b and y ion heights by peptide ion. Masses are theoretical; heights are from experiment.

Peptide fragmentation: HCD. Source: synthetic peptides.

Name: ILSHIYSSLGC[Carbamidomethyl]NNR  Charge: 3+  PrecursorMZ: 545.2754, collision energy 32
175.119 | 70 = y1
227.175 | 30 = b2
282.121 | 50 = y4^2+
289.162 | 30 = y2
310.632 | 40 = y5^2+
364.211 | 10 = b6^2+
367.174 | 40 = y6^2+
403.205 | 180 = y3
451.266 | 120 = b4
563.235 | 210 = y4
564.350 | 140 = b5
620.257 | 1000 = y5
660.809 | 20 = y11^2+
704.325 | 20 = y12^2+
727.414 | 70 = b6
733.341 | 110 = y6
760.867 | 30 = y13^2+
814.446 | 40 = b7
820.373 | 50 = y7
901.478 | 100 = b8
907.405 | 50 = y8
1070.468 | 60 = y9
1183.552 | 30 = y10

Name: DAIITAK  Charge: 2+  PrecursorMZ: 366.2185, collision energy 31
147.113 | 520 = y1
187.071 | 387 = b2
218.150 | 613 = y2
273.186 | 13 = y5^2+
300.155 | 67 = b3
319.198 | 1000 = y3
432.282 | 854 = y4
545.366 | 453 = y5
616.403 | 27 = y6

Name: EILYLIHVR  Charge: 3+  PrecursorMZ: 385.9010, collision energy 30
175.119 | 260 = y1
206.127 | 290 = y3^2+
243.134 | 20 = b2
262.669 | 220 = y4^2+
274.187 | 170 = y2
319.211 | 360 = y5^2+
400.742 | 370 = y6^2+
411.246 | 910 = y3
457.285 | 50 = y7^2+
524.330 | 1000 = y4
637.414 | 860 = y5
800.478 | 280 = y6

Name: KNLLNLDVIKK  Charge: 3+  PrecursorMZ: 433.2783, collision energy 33
147.113 | 328 = y1
235.160 | 16 = b4^2+
243.145 | 148 = b2
244.184 | 230 = y4^2+
275.208 | 869 = y2
292.182 | 49 = b5^2+
301.697 | 131 = y5^2+
356.229 | 705 = b3
358.239 | 164 = y6^2+
388.292 | 639 = y3
415.261 | 49 = y7^2+
469.313 | 525 = b4
471.803 | 49 = y8^2+
487.360 | 689 = y4
528.345 | 33 = y9^2+
583.356 | 558 = b5
585.366 | 131 = y10^2+
602.387 | 1000 = y5
696.440 | 98 = b6
715.471 | 213 = y6
811.467 | 180 = b7
829.514 | 164 = y7
910.536 | 33 = b8
942.598 | 66 = y8

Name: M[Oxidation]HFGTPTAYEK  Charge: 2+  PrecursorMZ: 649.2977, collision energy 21
147.113 | 130 = y1
276.155 | 160 = y2
285.102 | 1000 = b2
432.170 | 520 = b3
439.219 | 90 = y3
489.191 | 60 = b4
510.256 | 30 = y4
511.724 | 40 = b9^2+
575.780 | 140 = y10^2+
590.239 | 220 = b5
708.356 | 330 = y6
788.340 | 30 = b7
809.404 | 90 = y7
859.377 | 80 = b8
866.425 | 770 = y8
1013.494 | 940 = y9
1022.440 | 130 = b9
1150.553 | 40 = y10
1151.483 | 130 = b10

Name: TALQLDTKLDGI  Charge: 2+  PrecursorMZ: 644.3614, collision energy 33
132.102 | 80 = y1
173.092 | 1000 = b2
189.123 | 130 = y2
286.176 | 320 = b3
304.150 | 40 = y3
414.235 | 220 = b4
417.234 | 30 = y4
501.777 | 30 = y9^2+
527.319 | 100 = b5
545.329 | 170 = y5
550.303 | 20 = b10^2+
558.319 | 40 = y10^2+
642.346 | 30 = b6
646.377 | 360 = y6
743.393 | 150 = b7
761.404 | 480 = y7
874.488 | 620 = y8
1002.547 | 170 = y9
1099.599 | 50 = b10
1115.631 | 100 = y10
1156.621 | 20 = b11

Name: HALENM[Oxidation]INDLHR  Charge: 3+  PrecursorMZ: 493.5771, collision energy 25
156.593 | 20 = y2^2+
175.119 | 140 = y1
209.103 | 140 = b2
213.135 | 40 = y3^2+
270.648 | 30 = y4^2+
283.140 | 80 = b5^2+
312.178 | 130 = y2
322.187 | 30 = b3
327.670 | 100 = y5^2+
356.658 | 630 = b6^2+
384.212 | 80 = y6^2+
413.200 | 30 = b7^2+
425.262 | 170 = y3
451.230 | 100 = b4
457.729 | 30 = y7^2+
514.751 | 40 = y8^2+
527.735 | 30 = b9^2+
540.289 | 260 = y4
565.273 | 480 = b5
579.272 | 40 = y9^2+
635.814 | 130 = y10^2+
652.806 | 30 = b11^2+
654.332 | 1000 = y5
671.333 | 120 = y11^2+
712.308 | 480 = b6
767.416 | 230 = y6
825.392 | 50 = b7
1028.494 | 10 = y8
1054.462 | 30 = b9
1167.546 | 10 = b10